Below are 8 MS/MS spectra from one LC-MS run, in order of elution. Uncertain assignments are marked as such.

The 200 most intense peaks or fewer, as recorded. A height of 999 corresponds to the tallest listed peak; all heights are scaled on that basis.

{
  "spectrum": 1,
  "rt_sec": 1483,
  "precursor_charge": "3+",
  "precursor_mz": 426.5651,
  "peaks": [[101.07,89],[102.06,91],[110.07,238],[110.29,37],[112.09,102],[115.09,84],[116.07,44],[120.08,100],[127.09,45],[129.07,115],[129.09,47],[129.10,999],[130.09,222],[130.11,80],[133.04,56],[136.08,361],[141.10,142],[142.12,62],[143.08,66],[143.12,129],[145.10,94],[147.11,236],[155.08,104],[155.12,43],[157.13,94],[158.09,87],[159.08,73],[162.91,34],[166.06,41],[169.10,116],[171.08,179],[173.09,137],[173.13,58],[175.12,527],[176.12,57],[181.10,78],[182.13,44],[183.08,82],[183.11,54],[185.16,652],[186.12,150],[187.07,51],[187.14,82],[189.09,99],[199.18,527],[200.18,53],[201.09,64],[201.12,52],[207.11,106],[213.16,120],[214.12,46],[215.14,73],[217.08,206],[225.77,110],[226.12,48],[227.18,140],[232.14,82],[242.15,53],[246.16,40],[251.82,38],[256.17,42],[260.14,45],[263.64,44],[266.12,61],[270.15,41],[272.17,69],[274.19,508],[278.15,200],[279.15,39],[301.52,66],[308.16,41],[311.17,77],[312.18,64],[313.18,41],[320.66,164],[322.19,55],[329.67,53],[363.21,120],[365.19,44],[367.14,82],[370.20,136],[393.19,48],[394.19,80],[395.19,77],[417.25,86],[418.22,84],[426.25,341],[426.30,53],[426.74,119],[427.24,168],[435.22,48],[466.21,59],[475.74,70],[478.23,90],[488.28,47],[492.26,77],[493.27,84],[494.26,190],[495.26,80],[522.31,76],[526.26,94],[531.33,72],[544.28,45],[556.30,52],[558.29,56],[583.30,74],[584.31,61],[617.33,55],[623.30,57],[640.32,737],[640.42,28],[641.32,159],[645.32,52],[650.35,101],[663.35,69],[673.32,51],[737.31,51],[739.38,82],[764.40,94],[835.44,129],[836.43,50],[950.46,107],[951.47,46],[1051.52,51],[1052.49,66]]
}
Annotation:
y1-H2O 129.10
a2 199.18
y1 147.11
y1-NH3 130.09
y2 278.15
b2 227.18
y7 835.44
y8 950.46
y6 764.40
y9^2 526.26
imm(E) 102.06
y4 478.23
y7^2 418.22
y1-H2O+i 130.11
b9-NH3^2 492.26
y8^2 475.74
y5 663.35
a2+i 200.18
y9 1051.52
y7+i 836.43
y8+i 951.47
y2-H2O 260.14
y2+i 279.15
Proposed sequence: IITDATK[Carbamidomethyl]AEMK
Est. probability: 75%
Next best: none in contention

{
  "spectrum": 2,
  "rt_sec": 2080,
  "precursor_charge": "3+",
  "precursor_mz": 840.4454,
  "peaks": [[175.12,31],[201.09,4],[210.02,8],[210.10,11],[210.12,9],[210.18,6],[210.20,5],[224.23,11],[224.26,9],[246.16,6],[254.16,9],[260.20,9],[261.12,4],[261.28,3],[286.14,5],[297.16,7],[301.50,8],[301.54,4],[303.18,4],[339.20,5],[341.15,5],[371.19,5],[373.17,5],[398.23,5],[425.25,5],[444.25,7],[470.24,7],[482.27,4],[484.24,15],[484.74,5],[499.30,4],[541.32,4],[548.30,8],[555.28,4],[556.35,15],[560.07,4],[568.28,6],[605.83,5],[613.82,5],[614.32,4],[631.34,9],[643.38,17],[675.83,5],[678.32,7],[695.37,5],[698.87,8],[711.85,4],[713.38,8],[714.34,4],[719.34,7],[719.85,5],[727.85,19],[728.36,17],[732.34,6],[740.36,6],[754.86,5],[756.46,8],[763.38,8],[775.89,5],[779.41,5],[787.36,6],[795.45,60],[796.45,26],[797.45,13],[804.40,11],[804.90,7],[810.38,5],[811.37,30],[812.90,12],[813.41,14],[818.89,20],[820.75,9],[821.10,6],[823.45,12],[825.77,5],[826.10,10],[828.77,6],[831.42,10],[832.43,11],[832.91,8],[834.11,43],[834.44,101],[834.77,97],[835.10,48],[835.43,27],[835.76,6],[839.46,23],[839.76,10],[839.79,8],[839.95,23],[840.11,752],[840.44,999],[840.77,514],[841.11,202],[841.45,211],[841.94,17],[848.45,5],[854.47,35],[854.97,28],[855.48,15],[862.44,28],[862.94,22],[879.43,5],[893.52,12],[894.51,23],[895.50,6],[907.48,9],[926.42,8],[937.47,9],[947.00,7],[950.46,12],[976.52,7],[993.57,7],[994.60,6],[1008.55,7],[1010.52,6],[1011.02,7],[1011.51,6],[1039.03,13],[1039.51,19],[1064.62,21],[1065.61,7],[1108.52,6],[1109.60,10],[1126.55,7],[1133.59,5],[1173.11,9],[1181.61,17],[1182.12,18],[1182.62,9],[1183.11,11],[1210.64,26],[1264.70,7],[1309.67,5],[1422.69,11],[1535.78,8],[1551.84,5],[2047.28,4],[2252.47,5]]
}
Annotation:
parent^3+i 840.44
parent^3 840.11
parent^3+2i 840.77
parent^3+3i 841.11
parent-NH3^3 834.44
parent-NH3^3+i 834.77
y8 795.45
parent-NH3^3+2i 835.10
parent-H2O^3 834.11
y17^2 854.47
y1 175.12
b7 811.37
y17^2+i 854.97
b16^2 862.44
parent-NH3^3+3i 835.43
y8+i 796.45
y9 894.51
b16^2+i 862.94
y11 1064.62
b13^2 727.85
y23^2+i 1182.12
b13^2+i 728.36
y23^2 1181.61
y17^2+2i 855.48
b8^2 484.24
b15^2+i 813.41
y8+2i 797.45
b20^2 1039.03
b15^2 812.90
b15-NH3^2 804.40
b2 254.16
y23-NH3^2 1173.11
y23^2+2i 1182.62
b18-H2O^2 937.47
b14^2 763.38
b19^2+i 1011.02
b15-NH3^2+i 804.90
PAQ internal 297.16
y10 993.57
y13 1264.70
b13-NH3^2 719.34
y2 246.16
b5 568.28
b19^2 1010.52
b8^2+i 484.74
y4-NH3 425.25
y8^2 398.23
y16 1551.84
AEAV internal 371.19
b14-NH3^2 754.86
y5 499.30
AE internal 201.09
y5-NH3 482.27
Proposed sequence: RPQGEQDRSSLAEAVVPAQGPVAR at M+1
Est. probability: 99%
Next best: none in contention

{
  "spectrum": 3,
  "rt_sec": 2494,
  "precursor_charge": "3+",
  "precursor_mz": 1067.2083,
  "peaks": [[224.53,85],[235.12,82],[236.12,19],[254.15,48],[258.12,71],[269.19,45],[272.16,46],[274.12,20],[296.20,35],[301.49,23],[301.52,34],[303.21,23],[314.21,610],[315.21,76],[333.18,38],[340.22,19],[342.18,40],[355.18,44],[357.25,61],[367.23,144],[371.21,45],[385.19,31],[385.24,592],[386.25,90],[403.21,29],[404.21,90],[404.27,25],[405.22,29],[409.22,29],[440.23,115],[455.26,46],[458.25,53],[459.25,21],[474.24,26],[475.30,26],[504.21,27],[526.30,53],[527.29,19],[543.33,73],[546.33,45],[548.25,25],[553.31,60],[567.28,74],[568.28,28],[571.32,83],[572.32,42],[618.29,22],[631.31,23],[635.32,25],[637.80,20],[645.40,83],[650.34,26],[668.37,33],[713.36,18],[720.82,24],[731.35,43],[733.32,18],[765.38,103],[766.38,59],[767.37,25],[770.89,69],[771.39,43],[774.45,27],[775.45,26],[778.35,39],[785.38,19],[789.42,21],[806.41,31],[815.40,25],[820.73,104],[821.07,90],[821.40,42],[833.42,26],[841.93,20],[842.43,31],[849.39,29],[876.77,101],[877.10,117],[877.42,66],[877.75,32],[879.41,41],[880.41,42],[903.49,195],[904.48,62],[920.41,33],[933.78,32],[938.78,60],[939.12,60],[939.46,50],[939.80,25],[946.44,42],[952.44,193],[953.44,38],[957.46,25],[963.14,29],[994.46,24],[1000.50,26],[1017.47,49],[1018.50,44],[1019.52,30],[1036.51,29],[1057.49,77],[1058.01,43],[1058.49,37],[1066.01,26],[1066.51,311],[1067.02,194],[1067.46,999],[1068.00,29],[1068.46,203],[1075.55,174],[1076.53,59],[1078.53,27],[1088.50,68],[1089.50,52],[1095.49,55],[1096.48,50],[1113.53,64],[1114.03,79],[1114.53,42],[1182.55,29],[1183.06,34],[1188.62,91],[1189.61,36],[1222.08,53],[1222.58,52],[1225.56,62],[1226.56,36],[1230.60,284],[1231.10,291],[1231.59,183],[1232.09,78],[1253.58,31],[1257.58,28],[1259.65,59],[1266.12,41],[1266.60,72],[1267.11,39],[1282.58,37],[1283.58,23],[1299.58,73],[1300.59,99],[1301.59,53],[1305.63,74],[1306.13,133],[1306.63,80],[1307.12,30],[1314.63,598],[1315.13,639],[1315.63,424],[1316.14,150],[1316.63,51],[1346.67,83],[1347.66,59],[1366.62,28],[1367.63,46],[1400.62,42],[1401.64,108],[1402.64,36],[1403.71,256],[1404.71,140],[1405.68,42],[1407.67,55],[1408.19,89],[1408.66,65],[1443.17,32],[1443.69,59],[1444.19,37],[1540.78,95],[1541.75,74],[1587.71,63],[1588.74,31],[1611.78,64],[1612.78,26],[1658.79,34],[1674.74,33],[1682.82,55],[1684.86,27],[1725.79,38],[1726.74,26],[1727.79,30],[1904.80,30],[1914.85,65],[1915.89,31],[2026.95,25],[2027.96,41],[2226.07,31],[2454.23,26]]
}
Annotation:
y26^2+i 1315.13
b3 314.21
y26^2 1314.63
b4 385.24
y26^2+2i 1315.63
y24^2+i 1231.10
y24^2 1230.60
y14 1403.71
y8 903.49
y10 1075.55
y26^2+3i 1316.14
b4-H2O 367.23
y14+i 1404.71
y26-NH3^2 1306.13
y15 1540.78
y11 1188.62
y3-H2O 386.25
b5 571.32
y6 645.40
y13 1346.67
PH internal 235.12
y26-NH3^2+i 1306.63
y22^2+i 1114.03
b3+i 315.21
y26-H2O^2 1305.63
a5 543.33
AW internal 258.12
y15^2 770.89
y16 1611.78
y22^2 1113.53
a4 357.25
b5-H2O 553.31
y12 1259.65
y17 1682.82
y27^2 1407.67
y24-NH3^2 1222.08
y24-NH3^2+i 1222.58
SAL-H2O internal 254.15
SAL internal 272.16
y5 546.33
IAW internal 371.21
y9 1018.50
AWP internal 355.18
y15^2+i 771.39
y22^2+2i 1114.53
b5+i 572.32
y25^2 1266.12
y20+i 2027.96
y11+i 1189.61
b3-H2O 296.20
b6 668.37
y16^2 806.41
y22 2226.07
y17^2+i 842.43
y26-NH3^2+2i 1307.12
y9+i 1019.52
PAPH internal 403.21
y25-NH3^2 1257.58
y7 774.45
y17-NH3^2 833.42
y16+i 1612.78
PAPHA internal 474.24
y7+i 775.45
y9-H2O 1000.50
y4 475.30
y20 2026.95
b12-NH3^2 635.32
y3 404.27
y2 303.21
y17^2 841.93
b15-H2O^2 785.38
PH internal+i 236.12
Proposed sequence: SIIAWPAPHAQNTEAAHGSALGDEEVAATKR at M+1
Est. probability: 99%
Next best: none in contention

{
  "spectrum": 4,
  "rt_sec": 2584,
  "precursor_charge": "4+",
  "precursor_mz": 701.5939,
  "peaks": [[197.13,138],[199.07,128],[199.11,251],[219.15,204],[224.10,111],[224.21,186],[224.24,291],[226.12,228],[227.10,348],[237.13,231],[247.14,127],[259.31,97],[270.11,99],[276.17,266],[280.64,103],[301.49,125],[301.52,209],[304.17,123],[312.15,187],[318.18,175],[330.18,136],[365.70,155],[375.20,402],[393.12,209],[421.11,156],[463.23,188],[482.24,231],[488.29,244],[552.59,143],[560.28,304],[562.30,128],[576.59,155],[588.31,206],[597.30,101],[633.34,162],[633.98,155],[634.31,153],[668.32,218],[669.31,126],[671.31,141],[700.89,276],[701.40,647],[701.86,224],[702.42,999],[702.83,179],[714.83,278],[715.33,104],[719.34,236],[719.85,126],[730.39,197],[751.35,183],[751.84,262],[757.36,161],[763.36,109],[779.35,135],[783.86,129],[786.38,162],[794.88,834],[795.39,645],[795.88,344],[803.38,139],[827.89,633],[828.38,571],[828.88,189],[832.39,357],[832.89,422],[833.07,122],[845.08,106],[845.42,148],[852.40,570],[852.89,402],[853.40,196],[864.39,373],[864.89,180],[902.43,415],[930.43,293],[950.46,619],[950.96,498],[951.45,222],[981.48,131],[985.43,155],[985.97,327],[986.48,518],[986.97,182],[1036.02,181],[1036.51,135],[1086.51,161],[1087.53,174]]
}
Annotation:
y14^2 794.88
y14^2+i 795.39
y17^2 950.46
y15^2 852.40
y17^2+i 950.96
b9 902.43
y14^2+2i 795.88
PPEVH internal 560.28
y4 482.24
y5 668.32
y9^2 588.31
PEVH internal 463.23
PVD internal 312.15
y14-NH3^2 786.38
PEVHVA internal 633.34
y13-H2O^2 757.36
y17^3 633.98
y17^3+i 634.31
b10-H2O 981.48
PEVHV internal 562.30
b3 270.11
Proposed sequence: DGPPEVHVAPVDGGPSDRLTHWGSYR at M+2
Est. probability: 90%
Next best: none in contention

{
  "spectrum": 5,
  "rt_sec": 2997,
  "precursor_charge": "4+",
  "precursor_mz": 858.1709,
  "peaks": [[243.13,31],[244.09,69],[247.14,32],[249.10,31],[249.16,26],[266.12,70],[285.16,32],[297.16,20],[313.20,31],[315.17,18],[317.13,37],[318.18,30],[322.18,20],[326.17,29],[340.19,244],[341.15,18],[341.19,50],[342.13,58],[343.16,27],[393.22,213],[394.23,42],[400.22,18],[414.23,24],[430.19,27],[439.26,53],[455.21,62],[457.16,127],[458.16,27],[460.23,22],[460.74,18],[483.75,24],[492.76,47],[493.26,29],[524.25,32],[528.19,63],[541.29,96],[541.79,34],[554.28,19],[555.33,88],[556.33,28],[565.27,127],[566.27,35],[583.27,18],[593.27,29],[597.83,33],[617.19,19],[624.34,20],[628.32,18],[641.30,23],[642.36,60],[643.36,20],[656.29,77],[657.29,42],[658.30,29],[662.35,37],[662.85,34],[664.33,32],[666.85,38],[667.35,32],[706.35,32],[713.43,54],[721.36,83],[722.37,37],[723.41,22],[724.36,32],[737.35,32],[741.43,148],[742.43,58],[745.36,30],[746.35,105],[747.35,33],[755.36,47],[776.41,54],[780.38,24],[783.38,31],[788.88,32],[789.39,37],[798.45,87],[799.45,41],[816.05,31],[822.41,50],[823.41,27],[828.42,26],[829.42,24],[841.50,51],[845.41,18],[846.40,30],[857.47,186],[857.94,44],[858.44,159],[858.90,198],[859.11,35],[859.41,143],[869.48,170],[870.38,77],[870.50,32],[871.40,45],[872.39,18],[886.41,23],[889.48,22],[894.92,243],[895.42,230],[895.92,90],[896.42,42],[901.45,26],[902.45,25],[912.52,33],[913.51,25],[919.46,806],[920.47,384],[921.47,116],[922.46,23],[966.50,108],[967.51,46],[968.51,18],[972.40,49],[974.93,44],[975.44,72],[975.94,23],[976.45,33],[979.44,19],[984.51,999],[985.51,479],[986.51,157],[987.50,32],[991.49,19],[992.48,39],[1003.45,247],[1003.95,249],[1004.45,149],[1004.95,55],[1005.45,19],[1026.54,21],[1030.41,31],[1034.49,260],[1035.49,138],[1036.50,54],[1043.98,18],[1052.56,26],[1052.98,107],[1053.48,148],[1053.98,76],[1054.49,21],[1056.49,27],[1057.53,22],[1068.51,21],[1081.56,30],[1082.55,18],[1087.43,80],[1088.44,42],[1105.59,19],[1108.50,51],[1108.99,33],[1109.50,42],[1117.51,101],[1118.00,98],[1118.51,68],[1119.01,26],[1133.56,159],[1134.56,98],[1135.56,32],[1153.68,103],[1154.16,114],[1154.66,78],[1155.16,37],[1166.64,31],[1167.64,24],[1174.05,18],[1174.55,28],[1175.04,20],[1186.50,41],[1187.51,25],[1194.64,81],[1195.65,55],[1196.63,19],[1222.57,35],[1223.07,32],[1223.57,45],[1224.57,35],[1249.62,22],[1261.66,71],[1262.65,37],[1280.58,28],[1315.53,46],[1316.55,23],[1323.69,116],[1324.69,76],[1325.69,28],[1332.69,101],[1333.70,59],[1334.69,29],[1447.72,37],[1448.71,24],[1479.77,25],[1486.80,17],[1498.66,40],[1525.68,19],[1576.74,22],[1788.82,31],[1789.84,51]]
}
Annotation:
b10 984.51
y9 919.46
b10+i 985.51
y9+i 920.47
y10 1034.49
y19^2+i 1003.95
y19^2 1003.45
PIE internal 340.19
y17^2 894.92
y17^2+i 895.42
y3 393.22
b9 869.48
y11 1133.56
b10+2i 986.51
y19^2+2i 1004.45
b7 741.43
y20^2+i 1053.48
y10+i 1035.49
y5 565.27
PDED internal 457.16
y9+2i 921.47
b13 1323.69
b10-H2O 966.50
y20^2 1052.98
y13 1332.69
y21^2 1117.51
y11+i 1134.56
y21^2+i 1118.00
b11^2 541.29
y17^2+2i 895.92
b5 555.33
b8 798.45
y7 721.36
b12 1194.64
PDEDAK internal 656.29
y20^2+2i 1053.98
b13+i 1324.69
y18^2+i 975.44
y12 1261.66
GAD internal 244.09
y21^2+2i 1118.51
PDEDA internal 528.19
DPIE internal 455.21
b6 642.36
PDE internal 342.13
b7+i 742.43
y19^2+3i 1004.95
b12+i 1195.65
a7 713.43
y10+2i 1036.50
PIEV internal 439.26
y17+i 1789.84
y21-H2O^2 1108.50
y8 822.41
PIE internal+i 341.19
b10^2 492.76
b10-H2O+i 967.51
y23^2+2i 1223.57
y18^2 974.93
y3+i 394.23
PDEDAK internal+i 657.29
y17^2+3i 896.42
b8+i 799.45
y13^2 666.85
y12+i 1262.65
b13^2 662.35
y14 1447.72
y15^2+i 789.39
VGC[Carbamidomethyl] internal 317.13
y5+i 566.27
y23^2 1222.57
b11^2+i 541.79
y21-H2O^2+i 1108.99
b12^2 597.83
y6 664.33
y23^2+i 1223.07
y15^2 788.88
y14^2 724.36
y13^2+i 667.35
y17 1788.82
IE internal 243.13
b3 313.20
b11 1081.56
y16^2 846.40
DPI internal 326.17
b10^2+i 493.26
b13+2i 1325.69
y22^2+i 1174.55
b5+i 556.33
VGAD internal 343.16
y8+i 823.41
PDED internal+i 458.16
y21^2+3i 1119.01
y9-H2O 901.45
y9-H2O+i 902.45
b15 1479.77
DAKV internal 414.23
b10-H2O^2 483.75
y18^2+2i 975.94
y17-NH3^2 886.41
y9+3i 922.46
b7-H2O 723.41
y9^2 460.23
y15 1576.74
y20^2+3i 1054.49
y22^2+2i 1175.04
b6-H2O 624.34
y2 322.18
y20-H2O^2 1043.98
y22^2 1174.05
GADP internal 341.15
DAK internal 315.17
y9^2+i 460.74
b10-H2O+2i 968.51
Proposed sequence: GVRIESVGADPIEVGC[Carbamidomethyl]PDEDAKVDPTGVGDAFR at M+2
Est. probability: 99%
Next best: none in contention

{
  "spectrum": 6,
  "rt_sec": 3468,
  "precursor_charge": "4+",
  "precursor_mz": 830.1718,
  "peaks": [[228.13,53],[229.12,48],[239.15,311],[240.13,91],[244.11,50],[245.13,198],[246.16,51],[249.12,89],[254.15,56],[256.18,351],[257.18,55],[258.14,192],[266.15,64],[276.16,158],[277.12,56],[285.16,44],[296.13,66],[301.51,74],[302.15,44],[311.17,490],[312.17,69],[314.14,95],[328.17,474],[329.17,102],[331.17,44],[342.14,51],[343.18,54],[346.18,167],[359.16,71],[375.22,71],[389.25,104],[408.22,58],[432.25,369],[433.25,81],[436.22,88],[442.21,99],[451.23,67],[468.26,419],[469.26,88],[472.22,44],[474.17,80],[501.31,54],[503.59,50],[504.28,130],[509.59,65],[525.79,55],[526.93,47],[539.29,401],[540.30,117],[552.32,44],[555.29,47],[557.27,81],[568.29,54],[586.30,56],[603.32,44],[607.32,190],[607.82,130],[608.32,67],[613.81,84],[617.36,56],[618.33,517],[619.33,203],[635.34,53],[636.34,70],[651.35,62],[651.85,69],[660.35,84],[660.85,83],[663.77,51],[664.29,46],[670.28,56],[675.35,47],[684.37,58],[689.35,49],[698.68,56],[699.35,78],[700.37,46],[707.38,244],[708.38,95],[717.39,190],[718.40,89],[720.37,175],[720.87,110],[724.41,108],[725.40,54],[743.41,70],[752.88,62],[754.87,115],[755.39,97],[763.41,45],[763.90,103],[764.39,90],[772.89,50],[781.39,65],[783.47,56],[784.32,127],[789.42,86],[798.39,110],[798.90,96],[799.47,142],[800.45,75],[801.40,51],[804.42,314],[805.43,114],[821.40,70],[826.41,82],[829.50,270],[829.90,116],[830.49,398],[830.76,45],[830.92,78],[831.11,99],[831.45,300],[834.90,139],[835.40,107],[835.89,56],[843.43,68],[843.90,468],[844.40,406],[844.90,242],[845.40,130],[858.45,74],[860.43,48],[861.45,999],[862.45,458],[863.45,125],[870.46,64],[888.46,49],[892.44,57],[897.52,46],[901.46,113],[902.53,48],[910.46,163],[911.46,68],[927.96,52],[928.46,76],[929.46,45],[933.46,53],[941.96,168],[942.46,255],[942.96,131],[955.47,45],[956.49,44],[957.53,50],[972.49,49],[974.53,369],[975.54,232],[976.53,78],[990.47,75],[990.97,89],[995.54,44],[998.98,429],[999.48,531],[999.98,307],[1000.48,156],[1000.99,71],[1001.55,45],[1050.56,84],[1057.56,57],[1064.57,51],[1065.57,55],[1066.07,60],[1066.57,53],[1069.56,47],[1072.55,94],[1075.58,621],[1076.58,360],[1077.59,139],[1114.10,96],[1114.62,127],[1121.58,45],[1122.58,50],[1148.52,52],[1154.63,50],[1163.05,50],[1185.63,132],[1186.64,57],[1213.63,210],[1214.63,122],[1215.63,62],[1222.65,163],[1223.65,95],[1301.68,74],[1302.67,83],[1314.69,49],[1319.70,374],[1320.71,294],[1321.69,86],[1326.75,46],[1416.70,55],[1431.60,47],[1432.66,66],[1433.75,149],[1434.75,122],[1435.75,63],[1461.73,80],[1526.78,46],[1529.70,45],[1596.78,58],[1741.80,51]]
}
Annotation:
y8 861.45
y10 1075.58
b18^2+i 999.48
y5 618.33
PVN internal 311.17
PFT-H2O internal 328.17
b15^2 843.90
y8+i 862.45
b18^2 998.98
b4 468.26
b15^2+i 844.40
b5 539.29
y12 1319.70
y4 432.25
y9 974.53
y10+i 1076.58
b2 256.18
y7 804.42
b2-NH3 239.15
b18^2+2i 999.98
y12+i 1320.71
b17^2+i 942.46
b7 707.38
b15^2+2i 844.90
y9+i 975.54
b11 1213.63
y5+i 619.33
PF internal 245.13
y2-H2O 258.14
y6 717.39
b11^2 607.32
b13^2 720.37
b17^2 941.96
PFT internal 346.18
y11 1222.65
y2 276.16
b18^2+3i 1000.48
y13 1433.75
y10+2i 1077.59
b15-H2O^2 834.90
a11 1185.63
b17^2+2i 942.96
b15^2+3i 845.40
b11^2+i 607.82
y8+2i 863.45
y13+i 1434.75
b11+i 1214.63
b5+i 540.30
b14-H2O^2 754.87
y7+i 805.43
b13^2+i 720.87
b15-H2O^2+i 835.40
PFT-H2O internal+i 329.17
PES internal 314.14
b7+i 708.38
APA internal 240.13
y6+i 718.40
b18-NH3^2+i 990.97
FT internal 249.12
b4+i 469.26
y12^2 660.35
b10 1050.56
y12^2+i 660.85
y12-NH3 1302.67
y4+i 433.25
PESC[Carbamidomethyl] internal 474.17
b18-NH3^2 990.47
y12-H2O 1301.68
y3 375.22
b6 636.34
PVN internal+i 312.17
y12-NH3^2 651.85
y8-H2O 843.43
b4-NH3 451.23
PES-H2O internal 296.13
b21^3 781.39
b14^3 509.59
y13+2i 1435.75
b11+2i 1215.63
y12-H2O^2 651.35
PVNP internal 408.22
b16^2 892.44
y10-H2O 1057.56
a11+i 1186.64
b19^3 698.68
b10^2 525.79
y13-NH3 1416.70
b2+i 257.18
VWG internal 343.18
b17-NH3^2 933.46
WG internal 244.11
b21-NH3^2 1163.05
VE internal 229.12
PAKSQY internal 675.35
PVNPF internal 555.29
b14 1526.78
y6-NH3 700.37
y11-NH3^2 603.32
WGVE internal 472.22
Proposed sequence: VRPDAPAKSQYPESC[Carbamidomethyl]PVNPFTLGSVWGVEK at M+2
Est. probability: 99%
Next best: none in contention

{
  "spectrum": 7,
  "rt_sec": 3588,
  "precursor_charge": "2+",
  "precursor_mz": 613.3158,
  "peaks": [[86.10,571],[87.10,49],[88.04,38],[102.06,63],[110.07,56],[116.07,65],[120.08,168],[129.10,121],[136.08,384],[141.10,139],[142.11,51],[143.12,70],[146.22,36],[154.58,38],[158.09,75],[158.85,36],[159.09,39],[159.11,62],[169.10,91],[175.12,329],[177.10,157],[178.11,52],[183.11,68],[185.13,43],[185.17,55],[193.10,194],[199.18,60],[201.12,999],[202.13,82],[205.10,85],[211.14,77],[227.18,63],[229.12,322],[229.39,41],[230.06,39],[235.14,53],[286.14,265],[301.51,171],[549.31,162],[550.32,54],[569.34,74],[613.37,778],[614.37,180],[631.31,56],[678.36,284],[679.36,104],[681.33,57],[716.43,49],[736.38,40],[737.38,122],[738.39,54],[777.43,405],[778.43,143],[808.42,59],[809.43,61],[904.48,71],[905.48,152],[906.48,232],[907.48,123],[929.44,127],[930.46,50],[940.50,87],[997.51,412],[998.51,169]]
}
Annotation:
a2 201.12
imm(L/I) 86.10
y8 997.51
y6 777.43
imm(Y) 136.08
y1 175.12
b2 229.12
y5 678.36
b3 286.14
y8+i 998.51
imm(F) 120.08
y4 549.31
y6+i 778.43
y5+i 679.36
y7 940.50
a2+i 202.13
y1-NH3 158.09
imm(E) 102.06
y4+i 550.32
imm(L/I)+i 87.10
a1 88.04
Proposed sequence: DLGYVENFLR
Est. probability: 99%
Next best: none in contention

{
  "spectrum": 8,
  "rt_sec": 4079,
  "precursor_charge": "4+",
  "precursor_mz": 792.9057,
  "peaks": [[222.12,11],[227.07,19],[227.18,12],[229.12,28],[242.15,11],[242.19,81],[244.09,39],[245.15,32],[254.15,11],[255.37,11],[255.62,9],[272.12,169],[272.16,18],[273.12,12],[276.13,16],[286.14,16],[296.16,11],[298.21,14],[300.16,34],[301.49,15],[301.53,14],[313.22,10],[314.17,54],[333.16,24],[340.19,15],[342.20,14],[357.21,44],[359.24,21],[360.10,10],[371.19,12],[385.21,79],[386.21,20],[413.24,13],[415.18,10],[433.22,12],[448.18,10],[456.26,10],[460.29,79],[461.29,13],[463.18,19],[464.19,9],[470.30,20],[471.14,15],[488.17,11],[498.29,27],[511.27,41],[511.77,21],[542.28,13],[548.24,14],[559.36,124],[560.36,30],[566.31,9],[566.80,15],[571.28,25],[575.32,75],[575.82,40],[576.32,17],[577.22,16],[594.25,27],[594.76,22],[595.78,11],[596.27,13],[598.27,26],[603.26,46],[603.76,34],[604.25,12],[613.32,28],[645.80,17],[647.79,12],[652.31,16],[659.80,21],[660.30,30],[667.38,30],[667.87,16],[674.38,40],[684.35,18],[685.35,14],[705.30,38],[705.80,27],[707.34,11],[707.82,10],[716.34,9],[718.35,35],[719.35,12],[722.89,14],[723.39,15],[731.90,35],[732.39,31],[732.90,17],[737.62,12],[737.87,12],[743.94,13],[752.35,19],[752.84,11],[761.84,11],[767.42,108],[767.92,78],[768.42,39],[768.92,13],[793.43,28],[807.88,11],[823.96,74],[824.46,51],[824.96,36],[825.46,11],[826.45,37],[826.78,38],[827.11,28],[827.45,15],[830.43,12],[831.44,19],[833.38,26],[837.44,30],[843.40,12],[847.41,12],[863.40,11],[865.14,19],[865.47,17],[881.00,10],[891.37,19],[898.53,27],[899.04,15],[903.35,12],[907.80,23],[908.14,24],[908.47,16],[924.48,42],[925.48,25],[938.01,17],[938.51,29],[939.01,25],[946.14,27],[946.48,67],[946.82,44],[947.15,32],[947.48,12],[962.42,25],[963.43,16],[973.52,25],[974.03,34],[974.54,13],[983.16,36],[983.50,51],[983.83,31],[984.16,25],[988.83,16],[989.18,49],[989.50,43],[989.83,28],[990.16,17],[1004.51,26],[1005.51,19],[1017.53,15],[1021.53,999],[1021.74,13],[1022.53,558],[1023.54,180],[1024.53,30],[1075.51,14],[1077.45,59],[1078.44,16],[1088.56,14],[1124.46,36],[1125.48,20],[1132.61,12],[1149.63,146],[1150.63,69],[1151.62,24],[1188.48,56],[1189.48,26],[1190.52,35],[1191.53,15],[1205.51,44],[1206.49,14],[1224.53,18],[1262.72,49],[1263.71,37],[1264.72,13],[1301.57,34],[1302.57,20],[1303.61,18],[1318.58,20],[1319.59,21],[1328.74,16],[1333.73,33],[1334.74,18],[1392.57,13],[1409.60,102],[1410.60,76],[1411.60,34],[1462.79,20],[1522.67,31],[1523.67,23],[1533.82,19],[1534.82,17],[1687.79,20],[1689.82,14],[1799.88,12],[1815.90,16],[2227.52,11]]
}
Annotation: -
Proposed sequence: no peptide assigned

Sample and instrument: The sample was obtained from Streptomyces peucetius subsp. caesius. Peptides were generated by digestion with trypsin. MS2 spectra: HCD, acquired on Q Exactive HF.